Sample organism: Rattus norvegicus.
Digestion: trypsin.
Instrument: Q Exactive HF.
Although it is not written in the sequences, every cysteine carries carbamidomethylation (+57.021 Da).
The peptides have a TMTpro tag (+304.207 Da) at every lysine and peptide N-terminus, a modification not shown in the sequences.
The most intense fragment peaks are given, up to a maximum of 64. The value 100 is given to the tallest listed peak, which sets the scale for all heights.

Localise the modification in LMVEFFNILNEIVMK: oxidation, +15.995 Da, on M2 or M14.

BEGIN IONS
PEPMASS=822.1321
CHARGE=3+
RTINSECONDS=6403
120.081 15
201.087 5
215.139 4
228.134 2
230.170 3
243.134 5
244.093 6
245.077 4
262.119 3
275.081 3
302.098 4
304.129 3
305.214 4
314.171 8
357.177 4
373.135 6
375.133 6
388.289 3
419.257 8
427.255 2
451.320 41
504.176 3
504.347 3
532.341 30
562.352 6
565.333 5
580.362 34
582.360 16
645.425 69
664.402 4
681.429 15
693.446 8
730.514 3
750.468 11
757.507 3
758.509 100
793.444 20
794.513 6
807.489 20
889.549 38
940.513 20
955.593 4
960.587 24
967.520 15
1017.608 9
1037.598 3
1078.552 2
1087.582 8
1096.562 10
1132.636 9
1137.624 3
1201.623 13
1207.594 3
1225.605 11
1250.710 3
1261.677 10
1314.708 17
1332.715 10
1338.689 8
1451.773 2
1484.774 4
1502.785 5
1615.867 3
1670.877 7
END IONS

Placement on M2 fits b4 at 793.444, b5 at 940.513 and b8 at 1314.708; placement on M14 does not. The modification is placed on M2, which gives LM[Oxidation]VEFFNILNEIVMK.

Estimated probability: 99%
Identified fragments:
- imm F, 120.081
- intact tag, 305.214
- int. LNE, 357.177
- y1, 451.320
- b2, 565.333
- y2, 582.360
- b3, 664.402
- y3, 681.429
- b4, 793.444
- y4, 794.513
- b5, 940.513
- y6, 1037.598
- b6, 1087.582
- b7-64, 1137.624
- b7, 1201.623
- b8-64, 1250.710
- b8, 1314.708
- b11, 1670.877